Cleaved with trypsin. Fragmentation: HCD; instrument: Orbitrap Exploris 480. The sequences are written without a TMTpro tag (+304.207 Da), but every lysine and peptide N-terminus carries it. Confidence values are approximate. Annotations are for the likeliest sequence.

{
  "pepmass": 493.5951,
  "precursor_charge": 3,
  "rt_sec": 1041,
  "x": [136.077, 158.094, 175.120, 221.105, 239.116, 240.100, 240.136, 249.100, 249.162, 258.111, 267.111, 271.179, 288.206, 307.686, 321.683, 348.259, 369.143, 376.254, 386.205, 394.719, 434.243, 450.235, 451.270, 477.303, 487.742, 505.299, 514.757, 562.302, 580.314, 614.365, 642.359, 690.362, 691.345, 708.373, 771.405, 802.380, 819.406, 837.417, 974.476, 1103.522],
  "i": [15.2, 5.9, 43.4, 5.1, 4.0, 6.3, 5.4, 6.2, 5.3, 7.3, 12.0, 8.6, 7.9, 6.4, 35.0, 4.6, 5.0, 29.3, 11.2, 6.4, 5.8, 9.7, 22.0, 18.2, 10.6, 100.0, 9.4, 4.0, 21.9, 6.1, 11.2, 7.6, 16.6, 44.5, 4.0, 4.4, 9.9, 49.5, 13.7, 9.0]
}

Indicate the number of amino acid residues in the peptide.
The peptide is 9 residues long.

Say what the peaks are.
- y1, 175.120
- y2, 288.206
- y3, 451.270
- y4, 580.314
- y5, 708.373
- y6, 837.417
- y7, 974.476
- y7++, 487.742
- y8, 1103.522
- b1, 376.254
- b2, 505.299
- b3, 642.359
- b3++, 321.683
- b4, 771.405
- b4++, 386.205
- b5++, 450.235
- b6++, 514.757
- y1-NH3, 158.094
- y2-NH3, 271.179
- y3-NH3, 434.243
- y4-H2O, 562.302
- y5-H2O, 690.362
- y5-NH3, 691.345
- y6-H2O, 819.406
- a1, 348.259
- a2, 477.303
- a3, 614.365
- internal-EH-CO, 239.116
- internal-EQ-H2O, 240.100
- internal-EH-H2O, 249.100
- internal-EQ, 258.111
- internal-EH, 267.111
- Imm-Y, 136.077

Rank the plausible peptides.
  AEHEQEYIR [99%]

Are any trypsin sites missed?
There are none.

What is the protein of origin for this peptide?
non-specific serine/threonine protein kinase (Tnik, B2RY17), residues 440 to 448.

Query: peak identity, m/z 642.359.
mz=642.359; ion=b3; description=the first 3 residues (AEH), charge 1+

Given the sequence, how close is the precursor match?
+10.0 ppm, based on a calculated m/z of 493.5901.